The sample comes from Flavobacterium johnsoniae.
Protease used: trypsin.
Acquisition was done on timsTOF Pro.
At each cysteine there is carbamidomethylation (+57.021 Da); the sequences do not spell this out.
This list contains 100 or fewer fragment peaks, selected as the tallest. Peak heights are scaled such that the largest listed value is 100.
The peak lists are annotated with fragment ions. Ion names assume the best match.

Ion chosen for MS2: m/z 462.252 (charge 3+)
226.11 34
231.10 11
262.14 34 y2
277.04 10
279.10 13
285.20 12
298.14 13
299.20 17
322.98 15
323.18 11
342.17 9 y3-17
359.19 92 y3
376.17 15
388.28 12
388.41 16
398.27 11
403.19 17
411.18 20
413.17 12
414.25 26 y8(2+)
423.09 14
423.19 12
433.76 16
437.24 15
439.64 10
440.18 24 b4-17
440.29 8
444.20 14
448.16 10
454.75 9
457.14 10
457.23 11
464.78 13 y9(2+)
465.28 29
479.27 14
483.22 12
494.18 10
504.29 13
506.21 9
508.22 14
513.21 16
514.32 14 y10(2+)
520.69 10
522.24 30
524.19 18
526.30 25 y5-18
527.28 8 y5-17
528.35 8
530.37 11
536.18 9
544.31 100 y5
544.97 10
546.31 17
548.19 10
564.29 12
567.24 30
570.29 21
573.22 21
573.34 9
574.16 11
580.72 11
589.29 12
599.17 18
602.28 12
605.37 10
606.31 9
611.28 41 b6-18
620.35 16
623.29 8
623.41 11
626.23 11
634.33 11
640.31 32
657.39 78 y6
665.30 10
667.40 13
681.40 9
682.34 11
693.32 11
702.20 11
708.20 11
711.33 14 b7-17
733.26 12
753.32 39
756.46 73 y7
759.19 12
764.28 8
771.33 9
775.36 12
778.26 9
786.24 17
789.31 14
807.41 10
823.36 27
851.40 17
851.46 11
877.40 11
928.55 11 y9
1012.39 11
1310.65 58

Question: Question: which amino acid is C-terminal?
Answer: It is lysine (K).

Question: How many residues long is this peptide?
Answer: 13 residues.

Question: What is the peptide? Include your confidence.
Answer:
* QNDVTAVLGKPDK (99%)

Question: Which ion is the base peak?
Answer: It is y5 at m/z 544.31: the last 5 residues (GKPDK), charge 1+.